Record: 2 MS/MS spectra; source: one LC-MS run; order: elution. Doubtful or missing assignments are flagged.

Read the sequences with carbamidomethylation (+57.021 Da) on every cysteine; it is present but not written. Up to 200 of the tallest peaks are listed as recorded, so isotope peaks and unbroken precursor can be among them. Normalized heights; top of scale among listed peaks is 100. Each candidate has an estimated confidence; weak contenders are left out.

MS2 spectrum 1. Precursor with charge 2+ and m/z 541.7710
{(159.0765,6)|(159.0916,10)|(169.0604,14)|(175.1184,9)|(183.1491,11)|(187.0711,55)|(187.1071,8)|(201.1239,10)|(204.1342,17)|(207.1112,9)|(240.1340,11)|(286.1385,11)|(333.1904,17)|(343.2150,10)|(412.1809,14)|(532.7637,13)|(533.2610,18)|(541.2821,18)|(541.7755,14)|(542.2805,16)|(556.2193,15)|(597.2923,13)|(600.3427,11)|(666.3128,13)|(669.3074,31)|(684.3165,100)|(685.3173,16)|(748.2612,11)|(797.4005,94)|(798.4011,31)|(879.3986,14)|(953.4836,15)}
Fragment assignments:
204.13,y2 +GK
597.29,y5 +LE[Cation:Na]E
684.32,y6 +S
797.40,y7 +I
953.48,y9 +GV
187.07,b2 +EG
286.14,b3 +V
879.40,b8
187.11,y2-NH3
666.31,y6-H2O
169.06,b2-H2O
159.08,a2
532.76,parent-H2O 2+
533.26,parent-NH3 2+
201.12,internal IS
685.32,y6 13C
798.40,y7 13C
Possible sequences:
1. EGVISLEEGK + a sodium ion in place of a proton (+21.982 Da) (site open) (prob. 90%)

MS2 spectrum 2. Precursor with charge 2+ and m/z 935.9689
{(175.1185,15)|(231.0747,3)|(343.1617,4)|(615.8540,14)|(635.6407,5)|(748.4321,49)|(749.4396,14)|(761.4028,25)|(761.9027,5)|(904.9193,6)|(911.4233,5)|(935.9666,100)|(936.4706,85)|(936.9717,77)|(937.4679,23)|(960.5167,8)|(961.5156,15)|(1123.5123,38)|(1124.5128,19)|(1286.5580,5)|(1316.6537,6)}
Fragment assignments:
175.12,y1 +R
748.43,y6
960.52,y8 +PD
911.42,b7
1123.51,b9 +PD
1286.56,b10 +Y
935.97,parent 2+
749.44,y6 13C
936.47,parent 2+ 13C
936.97,parent 2+ 13C2
937.47,parent 2+ 13C3
1124.51,b9 13C
Possible sequences:
1. FEDLDIRPDYPLLSR with a sodium ion in place of a proton (+21.982 Da) (unlocalised) (prob. 40%)
2. something else (prob. 60%)

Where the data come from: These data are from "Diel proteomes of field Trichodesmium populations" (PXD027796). Sample conditions: organism: Trichodesmium; material: colonies of mixed morphology; setting: open ocean surface, subtropical Atlantic; extract: SDS protein extract, tryptic digest. Enzyme used for proteolysis: trypsin. Spectrometer: Q Exactive HF.